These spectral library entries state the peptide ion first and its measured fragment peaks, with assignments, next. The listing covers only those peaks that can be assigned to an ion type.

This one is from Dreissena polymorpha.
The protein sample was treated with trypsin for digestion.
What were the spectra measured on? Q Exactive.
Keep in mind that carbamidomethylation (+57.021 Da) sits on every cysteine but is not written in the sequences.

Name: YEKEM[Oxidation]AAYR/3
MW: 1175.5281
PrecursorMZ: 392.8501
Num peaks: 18
84.045 4 immonium E-H2O
84.081 32 immonium K-NH3
102.055 5 immonium E
136.076 100 immonium Y
158.093 3 y1-NH3
175.119 12 y1
265.118 5 a2
321.154 3 y2-NH3
338.182 10 y2
409.217 11 y3
410.719 3 y7-CH4SO^2+
442.718 6 y7^2+
480.257 15 y4
498.234 5 y8-H2O^2+
563.292 11 y5-CH4SO
627.292 5 y5
692.336 20 y6-CH4SO
756.334 7 y6
Probability correct: 0.99

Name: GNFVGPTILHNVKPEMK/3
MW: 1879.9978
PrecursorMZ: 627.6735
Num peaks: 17
130.086 16 y1-NH3
147.112 24 y1
155.045 29 b2-NH3
172.072 100 b2
199.107 17 int PT
227.103 19 int PE
238.118 24 int GPT-H2O
256.130 27 int GPT
278.153 43 y2
319.140 69 b3
491.759 16 y8^2+
504.249 79 y4
632.342 18 y5
732.408 48 y13^2+
845.459 28 y7
982.518 47 y8
1095.598 32 y9
Probability correct: 0.99